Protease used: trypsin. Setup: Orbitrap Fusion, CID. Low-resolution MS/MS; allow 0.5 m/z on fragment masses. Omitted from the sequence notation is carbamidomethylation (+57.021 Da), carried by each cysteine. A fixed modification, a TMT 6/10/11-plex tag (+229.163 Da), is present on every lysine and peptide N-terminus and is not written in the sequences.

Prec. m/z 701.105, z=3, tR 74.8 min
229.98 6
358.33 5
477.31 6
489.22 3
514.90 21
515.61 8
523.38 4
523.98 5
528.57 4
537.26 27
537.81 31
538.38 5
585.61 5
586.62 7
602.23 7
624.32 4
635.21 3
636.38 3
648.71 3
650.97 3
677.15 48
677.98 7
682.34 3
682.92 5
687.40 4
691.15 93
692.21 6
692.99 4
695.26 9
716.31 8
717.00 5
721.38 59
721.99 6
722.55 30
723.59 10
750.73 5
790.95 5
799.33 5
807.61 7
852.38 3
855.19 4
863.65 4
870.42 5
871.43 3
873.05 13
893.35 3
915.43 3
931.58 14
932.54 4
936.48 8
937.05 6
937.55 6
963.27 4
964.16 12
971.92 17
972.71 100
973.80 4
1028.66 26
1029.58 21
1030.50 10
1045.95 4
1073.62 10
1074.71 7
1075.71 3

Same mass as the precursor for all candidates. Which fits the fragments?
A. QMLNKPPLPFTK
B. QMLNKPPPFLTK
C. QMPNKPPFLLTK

Candidate A: QMLNKPPLPFTK.

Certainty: almost certain, 99%
Peak annotations:
y2	477.31
y3	624.32
y4	721.38
y6	931.58
y7	1028.66
y7 2+	514.90
b2	489.22
b3	602.23
b4	716.31
b5	1073.62
b5 2+	537.81
b8 2+	691.15
prec-H2O 3+	695.26
y6 isotope	932.54
y7 isotope	1029.58
b5 isotope	1074.71